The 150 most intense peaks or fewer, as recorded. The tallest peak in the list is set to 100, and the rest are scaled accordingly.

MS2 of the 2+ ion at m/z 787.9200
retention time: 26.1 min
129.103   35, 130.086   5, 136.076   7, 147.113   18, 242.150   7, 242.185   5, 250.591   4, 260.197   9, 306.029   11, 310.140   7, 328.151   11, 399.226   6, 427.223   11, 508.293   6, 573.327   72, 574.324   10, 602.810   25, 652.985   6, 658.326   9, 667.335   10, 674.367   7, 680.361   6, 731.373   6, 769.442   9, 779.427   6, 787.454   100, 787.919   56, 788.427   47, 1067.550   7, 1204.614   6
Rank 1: LKEHC(+57.02)KVEYQIK
ID confidence: secure
Formula: C70H115N19O20S
Calculated mass: 1573.8286 Da
Intensity explained: 52%
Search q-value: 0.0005
From protein: Carboxymethylenebutenolidase homolog (CMBL, Q96DG6)
Peak annotations:
- y1, 147.113
- y2, 260.197
- y5, 680.361
- y6, 779.427
- y8, 1067.550
- y9, 1204.614
- y9++, 602.810
- y10++, 667.335
- y11++, 731.373
- b2, 242.185
- b4, 508.293
- b10++, 658.326
- y1-H2O, 129.103
- y1-NH3, 130.086
- precursor++, 787.919
- QI internal, 242.150
- Y immonium, 136.076
- precursor++ M+1, 788.427

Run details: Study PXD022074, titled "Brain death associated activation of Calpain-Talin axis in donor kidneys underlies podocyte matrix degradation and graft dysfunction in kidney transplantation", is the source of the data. The sample was prepared from Homo sapiens. Digested with trypsin. Spectra were acquired on Q Exactive HF.